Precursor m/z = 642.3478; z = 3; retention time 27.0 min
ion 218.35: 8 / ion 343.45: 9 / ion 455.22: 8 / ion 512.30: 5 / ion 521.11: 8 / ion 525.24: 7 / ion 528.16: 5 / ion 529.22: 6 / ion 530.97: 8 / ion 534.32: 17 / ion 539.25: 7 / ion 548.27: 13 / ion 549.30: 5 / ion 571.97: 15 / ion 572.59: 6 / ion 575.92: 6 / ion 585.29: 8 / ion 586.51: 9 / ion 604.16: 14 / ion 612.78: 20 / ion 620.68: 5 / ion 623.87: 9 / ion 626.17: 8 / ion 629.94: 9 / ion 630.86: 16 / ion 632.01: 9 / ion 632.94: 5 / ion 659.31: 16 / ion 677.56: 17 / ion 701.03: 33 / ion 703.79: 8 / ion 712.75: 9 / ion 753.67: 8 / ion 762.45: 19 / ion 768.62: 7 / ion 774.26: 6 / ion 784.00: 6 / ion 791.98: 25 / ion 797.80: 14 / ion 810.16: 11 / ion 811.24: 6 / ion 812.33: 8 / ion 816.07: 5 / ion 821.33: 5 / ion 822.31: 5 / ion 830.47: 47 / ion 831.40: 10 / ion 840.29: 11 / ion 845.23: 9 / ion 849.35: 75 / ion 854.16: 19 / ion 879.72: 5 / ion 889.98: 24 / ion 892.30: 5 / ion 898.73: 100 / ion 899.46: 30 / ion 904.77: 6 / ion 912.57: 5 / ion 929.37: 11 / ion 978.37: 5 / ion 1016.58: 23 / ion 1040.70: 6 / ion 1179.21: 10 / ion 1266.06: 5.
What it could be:
1. KVDSTKSYSVEEAVALAK [99%]
PTMs: none
Elemental formula: C84H141N21O30
Monoisotopic mass: 1924.0153 Da
Error: +3.2 ppm
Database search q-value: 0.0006
Protein: Large ribosomal subunit protein uL1 (rplA, A0A2T5IJB3)
Protein positions: 14-31
Stretches of unproven order: S4-T5, S7-Y8, A17-K18
Annotated peaks:
ion 218.35: 8 [unassigned] / ion 343.45: 9 [unassigned] / ion 455.22: 8 [b8^2] / ion 512.30: 5 [unassigned] / ion 521.11: 8 [unassigned] / ion 525.24: 7 [unassigned] / ion 528.16: 5 [unassigned] / ion 529.22: 6 [unassigned] / ion 530.97: 8 [b5] / ion 534.32: 17 [unassigned] / ion 539.25: 7 [b10-H2O^2] / ion 548.27: 13 [b10^2] / ion 549.30: 5 [unassigned] / ion 571.97: 15 [unassigned] / ion 572.59: 6 [unassigned] / ion 575.92: 6 [unassigned] / ion 585.29: 8 [unassigned] / ion 586.51: 9 [unassigned] / ion 604.16: 14 [b11-NH3^2 or b11-H2O^2] / ion 612.78: 20 [b11^2] / ion 620.68: 5 [unassigned] / ion 623.87: 9 [unassigned] / ion 626.17: 8 [unassigned] / ion 629.94: 9 [unassigned] / ion 630.86: 16 [unassigned] / ion 632.01: 9 [unassigned] / ion 632.94: 5 [unassigned] / ion 659.31: 16 [b6] / ion 677.56: 17 [b12^2] / ion 701.03: 33 [y7] / ion 703.79: 8 [b13-H2O^2] / ion 712.75: 9 [b13^2] / ion 753.67: 8 [unassigned] / ion 762.45: 19 [b14^2] / ion 768.62: 7 [unassigned] / ion 774.26: 6 [unassigned] / ion 784.00: 6 [unassigned] / ion 791.98: 25 [y15^2] / ion 797.80: 14 [b15^2] / ion 810.16: 11 [unassigned] / ion 811.24: 6 [unassigned] / ion 812.33: 8 [y8-H2O] / ion 816.07: 5 [unassigned] / ion 821.33: 5 [unassigned] / ion 822.31: 5 [unassigned] / ion 830.47: 47 [y8] / ion 831.40: 10 [y8 13C] / ion 840.29: 11 [y16-H2O^2] / ion 845.23: 9 [b16-H2O^2] / ion 849.35: 75 [y16^2] / ion 854.16: 19 [b16^2] / ion 879.72: 5 [unassigned] / ion 889.98: 24 [b17^2 or y17-H2O^2] / ion 892.30: 5 [b8-NH3] / ion 898.73: 100 [y17^2] / ion 899.46: 30 [unassigned] / ion 904.77: 6 [unassigned] / ion 912.57: 5 [unassigned] / ion 929.37: 11 [y9] / ion 978.37: 5 [b9-H2O] / ion 1016.58: 23 [y10] / ion 1040.70: 6 [unassigned] / ion 1179.21: 10 [unassigned] / ion 1266.06: 5 [unassigned].

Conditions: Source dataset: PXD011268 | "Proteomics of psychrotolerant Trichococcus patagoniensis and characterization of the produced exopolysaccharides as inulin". organism=Trichococcus patagoniensis. The sample: strain: DSM 18806T; material: cells; treatment: growth at 0 °C; extract: French press lysate, in-gel tryptic digest; fraction: gel slice d. Protein digestion was performed with trypsin. Instrument: LTQ Orbitrap; fragmentation: CID. Fragment m/z values are accurate only to about 0.5.